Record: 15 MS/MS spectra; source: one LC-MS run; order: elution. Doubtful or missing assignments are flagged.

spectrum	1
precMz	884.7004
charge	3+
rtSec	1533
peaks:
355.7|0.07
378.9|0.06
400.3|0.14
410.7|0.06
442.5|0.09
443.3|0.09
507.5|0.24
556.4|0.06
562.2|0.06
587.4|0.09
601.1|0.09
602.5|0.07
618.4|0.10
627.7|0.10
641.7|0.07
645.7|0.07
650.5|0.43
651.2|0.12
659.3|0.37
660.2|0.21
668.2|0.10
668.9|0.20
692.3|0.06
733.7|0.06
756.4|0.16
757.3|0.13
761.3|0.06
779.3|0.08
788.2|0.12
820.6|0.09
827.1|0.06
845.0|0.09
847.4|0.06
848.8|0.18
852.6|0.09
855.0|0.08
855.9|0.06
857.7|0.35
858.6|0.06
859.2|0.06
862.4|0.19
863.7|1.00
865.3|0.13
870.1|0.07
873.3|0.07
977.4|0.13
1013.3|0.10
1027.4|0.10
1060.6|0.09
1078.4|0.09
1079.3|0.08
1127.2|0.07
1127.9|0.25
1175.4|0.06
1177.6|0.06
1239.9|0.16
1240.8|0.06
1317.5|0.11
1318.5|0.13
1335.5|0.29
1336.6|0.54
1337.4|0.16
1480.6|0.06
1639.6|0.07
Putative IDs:
1. (tmt)-NM(ox)QHQEC(cam)GSPC(cam)TDTC(cam)SNPQR [0.99]
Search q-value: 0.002; Cleavage: one end was not made by the enzyme; Residues whose order the peaks leave open: N1-H4, Q5-E6, G8-S9, P10-C11, C15-N17
Fragment matches:
400.3 y3
761.3 y6
862.4 y7
977.4 y8
1078.4 y9
1335.5 y11
668.2 y11++
1639.6 y14
820.6 y14++
756.4 b4
378.9 b4++
1013.3 b6
507.5 b6++
587.4 b7++
1317.5 b9
659.3 b9++
788.2 b11++
1127.2 b17++
1175.4 b18++
1239.9 b19++
1318.5 y11-NH3
650.5 b9-H2O++

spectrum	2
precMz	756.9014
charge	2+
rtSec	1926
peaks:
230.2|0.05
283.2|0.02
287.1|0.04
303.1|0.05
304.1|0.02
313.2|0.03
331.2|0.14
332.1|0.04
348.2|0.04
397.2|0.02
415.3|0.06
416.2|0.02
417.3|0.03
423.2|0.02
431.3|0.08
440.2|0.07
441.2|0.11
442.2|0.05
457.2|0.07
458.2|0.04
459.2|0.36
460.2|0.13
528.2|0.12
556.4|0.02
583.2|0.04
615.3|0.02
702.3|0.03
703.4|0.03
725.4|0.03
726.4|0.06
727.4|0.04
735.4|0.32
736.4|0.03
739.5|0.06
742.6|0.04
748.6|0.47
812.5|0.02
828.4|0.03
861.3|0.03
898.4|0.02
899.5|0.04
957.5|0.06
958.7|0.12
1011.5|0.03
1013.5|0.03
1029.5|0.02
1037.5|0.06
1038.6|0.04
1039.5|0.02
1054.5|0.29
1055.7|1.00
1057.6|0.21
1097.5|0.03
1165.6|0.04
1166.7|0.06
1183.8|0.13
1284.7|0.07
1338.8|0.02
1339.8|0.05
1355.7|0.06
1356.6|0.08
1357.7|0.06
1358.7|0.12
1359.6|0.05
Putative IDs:
1. (tmt)-TQPPSASGTPGQR [0.99]
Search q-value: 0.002; Cleavage: one end was not made by the enzyme; Residues whose order the peaks leave open: P4-A6, G8-T9, P10-R13
Fragment matches:
457.2 y4
615.3 y6
702.3 y7
957.5 y10
1054.5 y11
331.2 b1
459.2 b2
556.4 b3
898.4 b7
440.2 y4-NH3
1037.5 y11-NH3
1165.6 y12-NH3
441.2 b2-H2O
431.3 a2
528.2 a3 or y11++
460.2 b2 iso1

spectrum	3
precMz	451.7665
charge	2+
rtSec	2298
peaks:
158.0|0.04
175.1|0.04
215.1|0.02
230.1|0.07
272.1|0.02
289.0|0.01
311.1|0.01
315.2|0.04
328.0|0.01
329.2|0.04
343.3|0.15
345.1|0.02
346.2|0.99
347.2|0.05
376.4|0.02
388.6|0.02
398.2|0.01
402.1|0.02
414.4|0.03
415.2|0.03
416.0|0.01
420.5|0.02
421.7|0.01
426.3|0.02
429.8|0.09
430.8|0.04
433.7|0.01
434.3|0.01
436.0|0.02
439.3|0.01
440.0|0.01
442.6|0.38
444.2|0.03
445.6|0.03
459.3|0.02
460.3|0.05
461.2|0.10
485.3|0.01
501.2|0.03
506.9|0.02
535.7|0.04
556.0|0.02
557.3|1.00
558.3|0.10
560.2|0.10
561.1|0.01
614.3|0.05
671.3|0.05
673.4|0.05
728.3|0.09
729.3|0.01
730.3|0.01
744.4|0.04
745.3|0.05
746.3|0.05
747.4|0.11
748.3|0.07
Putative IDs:
1. (tmt)-LVN(deam)GGGR [0.99]
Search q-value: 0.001; Residues whose order the peaks leave open: none
Fragment matches:
175.1 y1
346.2 y4
461.2 y5
560.2 y6
343.3 b1
557.3 b3
614.3 b4
671.3 b5
728.3 b6
158.0 y1-NH3
329.2 y4-NH3
444.2 y5-NH3
315.2 a1
414.4 a2
442.6 precursor-H2O++
558.3 b3 iso1
561.1 y6 iso1
729.3 b6 iso1

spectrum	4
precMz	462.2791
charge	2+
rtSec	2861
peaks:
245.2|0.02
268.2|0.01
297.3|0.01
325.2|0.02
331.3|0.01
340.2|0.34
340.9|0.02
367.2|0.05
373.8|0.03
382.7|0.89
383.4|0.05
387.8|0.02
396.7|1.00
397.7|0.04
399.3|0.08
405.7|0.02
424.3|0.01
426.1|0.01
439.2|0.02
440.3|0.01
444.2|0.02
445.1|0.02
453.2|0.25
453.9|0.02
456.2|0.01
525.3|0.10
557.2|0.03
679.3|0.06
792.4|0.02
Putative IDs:
1. (tmt)-HTGPGIL [0.98]
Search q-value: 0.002; Cleavage: one end was not made by the enzyme; Residues whose order the peaks leave open: T2-G3, P4-G5
Fragment matches:
245.2 y2
399.3 y4
557.2 y6
367.2 b1
525.3 b3
679.3 b5
340.2 b5++
396.7 b6++
453.2 precursor-H2O++

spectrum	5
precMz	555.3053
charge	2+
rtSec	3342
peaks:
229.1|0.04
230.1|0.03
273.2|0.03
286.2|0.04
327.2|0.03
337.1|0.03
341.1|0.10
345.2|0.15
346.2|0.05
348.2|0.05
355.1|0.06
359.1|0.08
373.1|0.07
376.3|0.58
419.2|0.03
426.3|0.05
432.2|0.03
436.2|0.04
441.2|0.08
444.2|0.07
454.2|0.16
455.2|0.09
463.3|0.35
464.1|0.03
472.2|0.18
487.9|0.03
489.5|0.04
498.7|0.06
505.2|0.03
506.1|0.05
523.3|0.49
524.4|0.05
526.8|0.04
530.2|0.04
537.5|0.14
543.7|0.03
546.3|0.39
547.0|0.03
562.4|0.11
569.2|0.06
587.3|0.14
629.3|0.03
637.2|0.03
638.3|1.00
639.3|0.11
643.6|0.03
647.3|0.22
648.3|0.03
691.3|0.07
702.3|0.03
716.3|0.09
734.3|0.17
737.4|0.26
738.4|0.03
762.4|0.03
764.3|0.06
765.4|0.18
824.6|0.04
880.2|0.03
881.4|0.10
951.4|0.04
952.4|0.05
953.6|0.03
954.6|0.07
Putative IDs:
1. LDGSVDFK(tmt) [0.99]
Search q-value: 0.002; Residues whose order the peaks leave open: none
Fragment matches:
376.3 y1
523.3 y2
638.3 y3
737.4 y4
881.4 y6
441.2 y6++
498.7 y7++
229.1 b2
286.2 b3
373.1 b4
472.2 b5
587.3 b6
734.3 b7
355.1 b4-H2O
454.2 b5-H2O
569.2 b6-H2O
716.3 b7-H2O
444.2 a5
546.3 precursor-H2O++
524.4 y2 iso1
639.3 y3 iso1
738.4 y4 iso1

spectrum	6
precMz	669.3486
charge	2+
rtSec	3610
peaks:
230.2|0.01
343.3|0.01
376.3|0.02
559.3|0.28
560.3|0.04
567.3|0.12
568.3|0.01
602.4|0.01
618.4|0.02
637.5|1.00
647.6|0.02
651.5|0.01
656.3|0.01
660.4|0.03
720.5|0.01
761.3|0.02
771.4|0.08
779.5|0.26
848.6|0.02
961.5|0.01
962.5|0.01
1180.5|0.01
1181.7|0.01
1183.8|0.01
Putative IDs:
1. (tmt)-LTDPN(deam)SAFSR [0.75]
Fragment matches:
567.3 y5
779.5 y7
343.3 b1
559.3 b3
771.4 b5
660.4 precursor-H2O++
560.3 b3 iso1
568.3 y5 iso1

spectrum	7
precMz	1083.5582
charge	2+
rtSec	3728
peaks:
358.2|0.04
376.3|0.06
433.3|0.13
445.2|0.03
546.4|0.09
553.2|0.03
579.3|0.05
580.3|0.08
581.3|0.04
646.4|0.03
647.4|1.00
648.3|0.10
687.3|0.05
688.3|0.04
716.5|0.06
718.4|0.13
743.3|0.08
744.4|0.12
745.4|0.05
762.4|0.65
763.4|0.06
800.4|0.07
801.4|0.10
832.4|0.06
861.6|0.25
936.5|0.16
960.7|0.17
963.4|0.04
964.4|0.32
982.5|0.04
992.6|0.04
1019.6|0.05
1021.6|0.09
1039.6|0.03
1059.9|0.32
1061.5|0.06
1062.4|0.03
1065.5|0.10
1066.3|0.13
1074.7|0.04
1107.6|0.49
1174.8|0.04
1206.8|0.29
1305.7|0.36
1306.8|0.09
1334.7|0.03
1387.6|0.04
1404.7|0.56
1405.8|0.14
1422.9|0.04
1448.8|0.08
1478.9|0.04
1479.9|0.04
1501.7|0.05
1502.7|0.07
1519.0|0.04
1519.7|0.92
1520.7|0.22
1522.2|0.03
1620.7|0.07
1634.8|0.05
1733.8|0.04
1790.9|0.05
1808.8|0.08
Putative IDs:
1. (tmt)-QSSGENC(cam)DVVVN(deam)TLGK(tmt) [0.99]
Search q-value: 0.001; Residues whose order the peaks leave open: G4-E5
Fragment matches:
376.3 y1
433.3 y2
546.4 y3
647.4 y4
762.4 y5
861.6 y6
960.7 y7
1059.9 y8
1174.8 y9
1334.7 y10
1448.8 y11
1634.8 y13
1808.8 y15
358.2 b1
445.2 b2
718.4 b5
832.4 b6
992.6 b7
1107.6 b8
1206.8 b9
1305.7 b10
1404.7 b11
1519.7 b12
1620.7 b13
1733.8 b14
744.4 y5-H2O
1387.6 b11-NH3
1501.7 b12-H2O
1502.7 b12-NH3
964.4 a7
1074.7 precursor-H2O++
648.3 y4 iso1
763.4 y5 iso1
1306.8 b10 iso1
1405.8 b11 iso1
1520.7 b12 iso1

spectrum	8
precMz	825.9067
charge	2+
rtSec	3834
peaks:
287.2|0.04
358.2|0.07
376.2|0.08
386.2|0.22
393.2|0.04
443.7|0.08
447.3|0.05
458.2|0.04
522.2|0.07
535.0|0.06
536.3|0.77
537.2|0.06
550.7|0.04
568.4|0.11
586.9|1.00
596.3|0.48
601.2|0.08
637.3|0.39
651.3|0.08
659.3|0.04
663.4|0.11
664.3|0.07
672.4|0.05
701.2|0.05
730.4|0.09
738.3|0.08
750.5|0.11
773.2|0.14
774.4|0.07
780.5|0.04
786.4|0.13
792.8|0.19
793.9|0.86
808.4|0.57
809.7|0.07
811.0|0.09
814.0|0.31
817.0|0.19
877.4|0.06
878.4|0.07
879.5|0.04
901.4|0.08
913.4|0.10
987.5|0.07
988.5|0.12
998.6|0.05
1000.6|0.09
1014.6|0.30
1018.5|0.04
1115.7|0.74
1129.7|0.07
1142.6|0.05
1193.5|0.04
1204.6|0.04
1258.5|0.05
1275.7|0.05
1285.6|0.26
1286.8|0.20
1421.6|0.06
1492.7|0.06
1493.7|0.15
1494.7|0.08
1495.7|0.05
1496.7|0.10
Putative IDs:
1. (tmt)-YEDLYSN(deam)C(cam)K(tmt) [0.99]
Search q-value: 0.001; Residues whose order the peaks leave open: none
Fragment matches:
376.2 y1
536.3 y2
651.3 y3
738.3 y4
901.4 y5
1014.6 y6
1129.7 y7
393.2 b1
522.2 b2
637.3 b3
750.5 b4
913.4 b5
1000.6 b6
1115.7 b7
1275.7 b8
358.2 y1-H2O
817.0 precursor-H2O++
537.2 y2 iso1

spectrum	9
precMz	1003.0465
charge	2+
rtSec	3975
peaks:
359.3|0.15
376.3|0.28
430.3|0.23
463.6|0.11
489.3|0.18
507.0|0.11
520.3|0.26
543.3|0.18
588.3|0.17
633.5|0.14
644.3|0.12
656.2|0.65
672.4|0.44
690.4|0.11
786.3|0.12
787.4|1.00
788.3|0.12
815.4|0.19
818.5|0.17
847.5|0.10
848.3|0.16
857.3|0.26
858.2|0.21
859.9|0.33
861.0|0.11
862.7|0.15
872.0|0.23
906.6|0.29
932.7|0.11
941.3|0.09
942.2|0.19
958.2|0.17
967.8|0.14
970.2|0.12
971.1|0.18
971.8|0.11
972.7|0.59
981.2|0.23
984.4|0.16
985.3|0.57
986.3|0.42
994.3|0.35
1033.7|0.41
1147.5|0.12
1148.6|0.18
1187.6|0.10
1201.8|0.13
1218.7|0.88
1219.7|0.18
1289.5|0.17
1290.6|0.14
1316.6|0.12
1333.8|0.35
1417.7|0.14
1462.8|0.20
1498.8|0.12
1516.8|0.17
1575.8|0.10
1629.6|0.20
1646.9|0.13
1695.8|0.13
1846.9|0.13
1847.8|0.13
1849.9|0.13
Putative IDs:
1. (tmt)-EALENAN(deam)TNTEVLK(tmt) [0.65]
2. (tmt)-EALEN(deam)ANTNTEVLK(tmt) [0.30]
Positional isomers that this scan does not fully resolve.
Fragment matches (best match):
376.3 y1
489.3 y2
588.3 y3
818.5 y5
932.7 y6
1033.7 y7
1148.6 y8
1219.7 y9
1333.8 y10
1462.8 y11
1575.8 y12
1646.9 y13
359.3 b1
430.3 b2
543.3 b3
672.4 b4
972.7 b7
1187.6 b9
1417.7 b11
1516.8 b12
1498.8 b12-H2O
644.3 a4
994.3 precursor-H2O++

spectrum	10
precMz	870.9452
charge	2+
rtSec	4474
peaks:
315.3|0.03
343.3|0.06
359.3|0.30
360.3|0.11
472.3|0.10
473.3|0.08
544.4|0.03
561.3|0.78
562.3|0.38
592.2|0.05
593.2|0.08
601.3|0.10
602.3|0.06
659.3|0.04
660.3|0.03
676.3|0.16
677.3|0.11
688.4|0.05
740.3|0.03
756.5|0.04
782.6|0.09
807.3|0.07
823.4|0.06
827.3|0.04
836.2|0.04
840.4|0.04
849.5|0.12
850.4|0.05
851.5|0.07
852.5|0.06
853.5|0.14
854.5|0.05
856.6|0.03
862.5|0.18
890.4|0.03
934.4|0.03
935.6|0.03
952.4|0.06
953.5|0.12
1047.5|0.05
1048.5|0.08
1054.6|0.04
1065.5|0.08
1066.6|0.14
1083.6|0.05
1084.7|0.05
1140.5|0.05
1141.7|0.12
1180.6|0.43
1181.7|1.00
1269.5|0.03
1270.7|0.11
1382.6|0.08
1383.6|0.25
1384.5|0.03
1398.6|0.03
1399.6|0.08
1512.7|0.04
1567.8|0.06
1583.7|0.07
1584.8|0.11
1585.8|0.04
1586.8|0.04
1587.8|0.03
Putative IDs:
1. (tmt)-LEESYTLN(deam)SDLAR [0.99]
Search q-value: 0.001; Residues whose order the peaks leave open: S9-D10, L11-R13
Fragment matches:
359.3 y3
561.3 y5
676.3 y6
890.4 y8
1140.5 y10
1269.5 y11
1398.6 y12
343.3 b1
472.3 b2
601.3 b3
688.4 b4
851.5 b5
952.4 b6
1065.5 b7
1180.6 b8
1382.6 b10
659.3 y6-NH3
934.4 b6-H2O
1048.5 b7-NH3
315.3 a1
823.4 a5
360.3 y3 iso1
562.3 y5 iso1

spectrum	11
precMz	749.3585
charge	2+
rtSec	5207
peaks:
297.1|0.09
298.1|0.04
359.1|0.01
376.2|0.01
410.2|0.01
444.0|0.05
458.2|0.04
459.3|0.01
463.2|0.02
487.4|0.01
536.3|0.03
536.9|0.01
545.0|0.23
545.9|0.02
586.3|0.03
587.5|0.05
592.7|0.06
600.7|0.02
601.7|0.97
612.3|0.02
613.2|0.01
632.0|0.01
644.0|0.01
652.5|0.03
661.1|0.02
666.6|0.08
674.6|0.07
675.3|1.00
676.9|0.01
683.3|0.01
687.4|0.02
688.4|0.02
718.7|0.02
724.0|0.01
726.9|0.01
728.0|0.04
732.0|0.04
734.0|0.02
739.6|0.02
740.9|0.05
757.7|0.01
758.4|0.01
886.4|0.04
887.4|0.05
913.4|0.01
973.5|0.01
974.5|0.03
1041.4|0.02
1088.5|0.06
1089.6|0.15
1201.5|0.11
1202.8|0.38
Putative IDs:
1. (tmt)-EVQGNESDLFM [0.90]
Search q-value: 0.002; Cleavage: one end was not made by the enzyme; Residues whose order the peaks leave open: E1-V2, G4-E6, F10-M11
Fragment matches:
297.1 y2
410.2 y3
612.3 y5
458.2 b2
586.3 b3
886.4 b6
973.5 b7
1088.5 b8
1201.5 b9
459.3 b2 iso1

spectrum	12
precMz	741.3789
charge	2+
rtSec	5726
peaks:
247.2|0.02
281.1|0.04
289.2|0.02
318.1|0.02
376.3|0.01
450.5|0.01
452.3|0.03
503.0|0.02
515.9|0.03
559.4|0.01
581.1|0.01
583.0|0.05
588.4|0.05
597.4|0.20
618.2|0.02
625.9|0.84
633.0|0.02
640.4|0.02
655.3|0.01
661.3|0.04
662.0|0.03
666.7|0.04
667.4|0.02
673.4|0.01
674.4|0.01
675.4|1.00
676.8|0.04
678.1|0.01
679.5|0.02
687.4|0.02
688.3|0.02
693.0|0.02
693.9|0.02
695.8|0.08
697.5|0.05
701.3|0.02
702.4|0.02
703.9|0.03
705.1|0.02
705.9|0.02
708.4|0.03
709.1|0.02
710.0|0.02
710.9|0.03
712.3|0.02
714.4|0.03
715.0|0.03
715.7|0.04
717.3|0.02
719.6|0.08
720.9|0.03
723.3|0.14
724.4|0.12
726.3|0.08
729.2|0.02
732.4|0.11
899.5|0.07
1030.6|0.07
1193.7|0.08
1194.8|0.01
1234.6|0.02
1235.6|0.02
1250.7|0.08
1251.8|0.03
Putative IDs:
1. (tmt)-IAQDLEMYGVN [0.90]
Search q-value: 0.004; Cleavage: one end was not made by the enzyme; Residues whose order the peaks leave open: I1-L5, V10-N11
Fragment matches:
289.2 y3
452.3 y4
712.3 y6
899.5 b6
1030.6 b7
1193.7 b8
1250.7 b9
732.4 precursor-H2O++
1194.8 b8 iso1
1251.8 b9 iso1

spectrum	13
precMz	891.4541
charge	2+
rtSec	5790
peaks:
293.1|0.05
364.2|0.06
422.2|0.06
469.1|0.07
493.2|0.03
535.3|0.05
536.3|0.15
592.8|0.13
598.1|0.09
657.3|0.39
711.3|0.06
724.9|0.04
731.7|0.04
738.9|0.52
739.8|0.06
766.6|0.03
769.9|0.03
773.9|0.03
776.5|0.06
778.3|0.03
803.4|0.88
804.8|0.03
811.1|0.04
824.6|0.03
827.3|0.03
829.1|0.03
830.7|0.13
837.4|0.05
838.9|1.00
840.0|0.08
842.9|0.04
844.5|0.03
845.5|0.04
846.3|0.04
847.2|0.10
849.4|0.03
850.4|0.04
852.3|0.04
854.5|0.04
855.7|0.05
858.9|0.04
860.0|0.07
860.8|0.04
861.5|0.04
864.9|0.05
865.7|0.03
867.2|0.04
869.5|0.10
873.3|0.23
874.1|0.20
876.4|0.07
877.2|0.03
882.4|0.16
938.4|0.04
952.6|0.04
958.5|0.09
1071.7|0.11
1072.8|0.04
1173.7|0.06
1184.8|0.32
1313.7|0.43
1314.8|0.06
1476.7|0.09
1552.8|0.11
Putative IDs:
1. (tmt)-LEGSDVQLLEYEAS [0.99]
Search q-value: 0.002; Cleavage: one end was not made by the enzyme; Residues whose order the peaks leave open: L1-V6, E12-S14
Fragment matches:
469.1 y4
598.1 y5
711.3 y6
952.6 y8
830.7 b6
958.5 b7
1071.7 b8
1184.8 b9
1313.7 b10
1476.7 b11
882.4 precursor-H2O++
1072.8 b8 iso1
1314.8 b10 iso1

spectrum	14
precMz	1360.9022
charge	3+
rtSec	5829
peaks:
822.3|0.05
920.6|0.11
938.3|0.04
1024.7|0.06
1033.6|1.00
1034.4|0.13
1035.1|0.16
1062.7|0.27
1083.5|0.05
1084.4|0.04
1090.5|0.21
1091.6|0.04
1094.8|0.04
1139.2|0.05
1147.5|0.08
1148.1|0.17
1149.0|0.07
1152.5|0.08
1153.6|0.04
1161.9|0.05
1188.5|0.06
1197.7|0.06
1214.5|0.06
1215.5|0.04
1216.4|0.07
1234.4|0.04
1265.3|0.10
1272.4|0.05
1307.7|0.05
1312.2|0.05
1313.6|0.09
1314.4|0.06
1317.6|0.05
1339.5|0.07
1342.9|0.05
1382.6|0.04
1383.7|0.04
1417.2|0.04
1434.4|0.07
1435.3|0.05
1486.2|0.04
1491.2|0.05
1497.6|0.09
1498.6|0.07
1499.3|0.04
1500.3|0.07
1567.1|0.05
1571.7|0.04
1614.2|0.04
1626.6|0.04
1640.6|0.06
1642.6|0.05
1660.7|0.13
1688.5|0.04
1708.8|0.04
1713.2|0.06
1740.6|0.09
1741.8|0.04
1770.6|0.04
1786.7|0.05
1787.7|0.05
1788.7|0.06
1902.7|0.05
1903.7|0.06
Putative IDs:
1. (tmt)-FSEMMNNMGGDEDVDLPEVDGADDDSQDSDDEK(tmt) at M+1 [0.65]
2. (tmt)-FSEMMNN(deam)MGGDEDVDLPEVDGADDDSQDSDDEK(tmt) [0.10]
3. (tmt)-FSEMMN(deam)NMGGDEDVDLPEVDGADDDSQDSDDEK(tmt) [0.10]
Deamidation and a 13C precursor both add about 1 Da.
Fragment matches (best match):
822.3 y5
1152.5 y8
1382.6 y10
1497.6 y11
1740.6 y14
920.6 y15++
1033.6 y17++
1147.5 y19++
1083.5 b7
1214.5 b8
1786.7 b14
1153.6 y8 iso1
1215.5 b8 iso1
1383.7 y10 iso1
1498.6 y11 iso1
1741.8 y14 iso1
1787.7 b14 iso1

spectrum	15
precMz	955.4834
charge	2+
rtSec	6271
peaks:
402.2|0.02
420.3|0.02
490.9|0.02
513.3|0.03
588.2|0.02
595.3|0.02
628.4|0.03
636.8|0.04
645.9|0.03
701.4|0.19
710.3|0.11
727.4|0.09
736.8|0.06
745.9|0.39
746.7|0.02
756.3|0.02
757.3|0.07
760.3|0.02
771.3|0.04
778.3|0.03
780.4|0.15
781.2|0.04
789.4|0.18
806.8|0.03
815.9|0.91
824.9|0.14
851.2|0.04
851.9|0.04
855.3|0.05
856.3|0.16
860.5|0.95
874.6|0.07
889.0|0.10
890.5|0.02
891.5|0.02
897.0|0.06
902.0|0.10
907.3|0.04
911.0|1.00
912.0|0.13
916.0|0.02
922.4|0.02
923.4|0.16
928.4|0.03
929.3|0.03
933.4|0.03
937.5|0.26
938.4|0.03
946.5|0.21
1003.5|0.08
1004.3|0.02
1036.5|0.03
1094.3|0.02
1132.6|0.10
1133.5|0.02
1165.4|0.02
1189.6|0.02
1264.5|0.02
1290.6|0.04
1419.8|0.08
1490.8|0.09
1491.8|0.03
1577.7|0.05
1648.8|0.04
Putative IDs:
1. (tmt)-AVLDVFEEGTEASAATA [0.99]
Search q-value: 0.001; Cleavage: one end was not made by the enzyme; Residues whose order the peaks leave open: A1-L3, A15-A17
Fragment matches:
420.3 y5
778.3 y9
907.3 y10
1036.5 y11
513.3 b3
628.4 b4
727.4 b5
874.6 b6
1003.5 b7
1132.6 b8
1189.6 b9
1290.6 b10
1419.8 b11
1490.8 b12
1577.7 b13
1648.8 b14
402.2 y5-H2O
760.3 y9-H2O
1165.4 y12-H2O
1264.5 y13-H2O
856.3 b6-H2O
946.5 precursor-H2O++
1004.3 b7 iso1
1133.5 b8 iso1
1491.8 b12 iso1

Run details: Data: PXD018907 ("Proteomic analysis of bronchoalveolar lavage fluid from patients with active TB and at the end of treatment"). The biological material was derived from Homo sapiens. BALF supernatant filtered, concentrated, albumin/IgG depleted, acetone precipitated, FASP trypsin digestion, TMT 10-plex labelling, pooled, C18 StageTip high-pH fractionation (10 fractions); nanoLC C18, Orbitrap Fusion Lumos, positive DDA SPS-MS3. Sample conditions: material: bronchoalveolar lavage fluid supernatant; mixed groups: active TB pretreatment and end of treatment in one TMT set; extract: albumin and IgG depleted, C18 StageTip fractionated peptides; fraction: fraction 2. The peptides come from proteins digested with trypsin. How were the spectra acquired? On Orbitrap Fusion Lumos, using CID. Expect fragment mass errors of up to 0.5 m/z.